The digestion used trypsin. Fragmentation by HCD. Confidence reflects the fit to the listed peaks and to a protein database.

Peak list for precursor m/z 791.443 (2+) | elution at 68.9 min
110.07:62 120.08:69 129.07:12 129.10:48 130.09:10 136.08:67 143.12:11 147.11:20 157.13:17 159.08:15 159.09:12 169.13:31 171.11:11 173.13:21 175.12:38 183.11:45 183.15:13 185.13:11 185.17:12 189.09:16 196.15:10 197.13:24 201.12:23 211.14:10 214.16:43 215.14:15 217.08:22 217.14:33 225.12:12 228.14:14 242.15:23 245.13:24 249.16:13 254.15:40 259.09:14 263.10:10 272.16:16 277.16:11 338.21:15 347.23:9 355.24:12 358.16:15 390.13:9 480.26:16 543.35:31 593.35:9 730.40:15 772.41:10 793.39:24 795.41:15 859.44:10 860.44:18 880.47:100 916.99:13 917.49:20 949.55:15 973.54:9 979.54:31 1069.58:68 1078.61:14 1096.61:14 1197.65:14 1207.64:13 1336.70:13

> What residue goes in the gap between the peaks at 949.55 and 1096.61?
The interval measures 147.06 and matches phenylalanine (F), residue mass 147.07.

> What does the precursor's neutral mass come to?
1580.871 Da. Working: subtract the proton mass 1.00728 from the m/z, then multiply by 2.

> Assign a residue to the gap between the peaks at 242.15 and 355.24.
Taking the difference yields 113.09, in agreement with leucine or isoleucine (L/I), residue mass 113.08.

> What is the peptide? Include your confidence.
QILMFSATFPVTVK 0.90

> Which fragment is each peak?
- imm F, 120.08
- y1-H2O, 129.10
- a2, 214.16
- y5, 543.35
- b2, 242.15
- y1, 147.11
- y9, 949.55
- b3-NH3, 338.21
- y10, 1096.61
- y10-H2O, 1078.61
- b12, 1336.70
- b3, 355.24
- b2-NH3, 225.12
- y1-NH3, 130.09
- y3, 347.23
Probable co-eluting peptide: ISALSEAGVIYVMTHDSIGLGEDGPTHQPIEHLASFR (5+, m/z 790.40): y1 175.12, b2 201.12, b3 272.16, y4 480.26, y6 730.40, y7 859.44, y9 1069.58, y10 1197.65